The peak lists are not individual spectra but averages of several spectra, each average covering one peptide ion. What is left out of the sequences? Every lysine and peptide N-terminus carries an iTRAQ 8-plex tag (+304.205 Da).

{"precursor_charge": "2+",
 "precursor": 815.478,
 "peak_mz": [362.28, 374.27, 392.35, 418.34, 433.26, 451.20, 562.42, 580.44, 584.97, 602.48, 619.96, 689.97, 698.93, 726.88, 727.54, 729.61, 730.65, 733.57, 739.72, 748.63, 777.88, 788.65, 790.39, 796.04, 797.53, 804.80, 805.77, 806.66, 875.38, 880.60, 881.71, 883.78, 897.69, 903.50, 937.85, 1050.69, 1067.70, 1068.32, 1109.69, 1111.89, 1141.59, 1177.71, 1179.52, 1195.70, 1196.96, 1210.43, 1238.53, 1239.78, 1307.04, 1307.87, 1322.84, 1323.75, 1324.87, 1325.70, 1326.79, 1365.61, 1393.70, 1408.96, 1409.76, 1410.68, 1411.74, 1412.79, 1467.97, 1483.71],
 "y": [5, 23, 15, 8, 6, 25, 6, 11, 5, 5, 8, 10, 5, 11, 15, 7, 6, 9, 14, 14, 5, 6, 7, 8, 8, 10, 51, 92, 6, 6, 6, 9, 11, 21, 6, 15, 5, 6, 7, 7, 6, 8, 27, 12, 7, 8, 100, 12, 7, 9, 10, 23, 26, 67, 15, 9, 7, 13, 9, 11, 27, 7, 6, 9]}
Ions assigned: y1+ at 451.20, y2+ at 580.44, y3+ at 727.54, y5+ at 897.69, y7+ at 1141.59, y8+ at 1238.53, y8++ at 619.96, b1+ at 392.35, b3+ at 602.48, b4+ at 733.57, b5+ at 790.39, b6+ at 903.50, b7+ at 1050.69, b8+ at 1179.52, y1-H2O+ at 433.26, y5-NH3+ at 880.60, p-H2O++ at 806.66
Candidate peptides:
1. SPLMGIFEK	more likely than not, 80%
2. SPLMGLFEK	less likely, 20%

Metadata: This sample is of Arabidopsis thaliana origin. Fragmentation mode: CID. Fragments were measured at unit resolution, so match them within 0.5 m/z.